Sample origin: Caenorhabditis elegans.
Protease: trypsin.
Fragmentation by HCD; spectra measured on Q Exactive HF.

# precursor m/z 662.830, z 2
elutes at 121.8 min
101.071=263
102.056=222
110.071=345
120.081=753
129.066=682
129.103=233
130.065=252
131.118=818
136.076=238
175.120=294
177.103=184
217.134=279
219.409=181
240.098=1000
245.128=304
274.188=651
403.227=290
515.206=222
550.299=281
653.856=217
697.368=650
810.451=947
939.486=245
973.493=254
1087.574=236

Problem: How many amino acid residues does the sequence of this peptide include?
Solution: It contains 10 residues.

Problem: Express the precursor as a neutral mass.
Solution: By the relation M = (m/z − 1.00728) × 2, M is 1323.645 Da.

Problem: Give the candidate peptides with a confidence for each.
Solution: {"[+42.0106]-SQQELFFEVR": 0.99}

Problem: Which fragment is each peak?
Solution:
175.120 → y1 +R
274.188 → y2 +V
403.227 → y3 +E
550.299 → y4 +F
697.368 → y5 +F
810.451 → y6 +L
939.486 → y7 +E
515.206 → b4
240.098 → b2-H2O
102.056 → a1
101.071 → Q immonium
120.081 → F immonium

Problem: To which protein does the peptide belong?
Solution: RNA polymerase II transcription factor SIII p18 subunit (elb-1, G5ECR7), residues 2 to 11.

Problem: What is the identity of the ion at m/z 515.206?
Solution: At m/z 515.206: b4, corresponding to the first 4 residues (SQQE), charge 1+.

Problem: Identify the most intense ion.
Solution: Assignment for m/z 240.098: b2-H2O, i.e. the first 2 residues (SQ), charge 1+ after loss of water.

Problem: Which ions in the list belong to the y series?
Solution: y1, y2, y3, y4, y5, y6 and y7.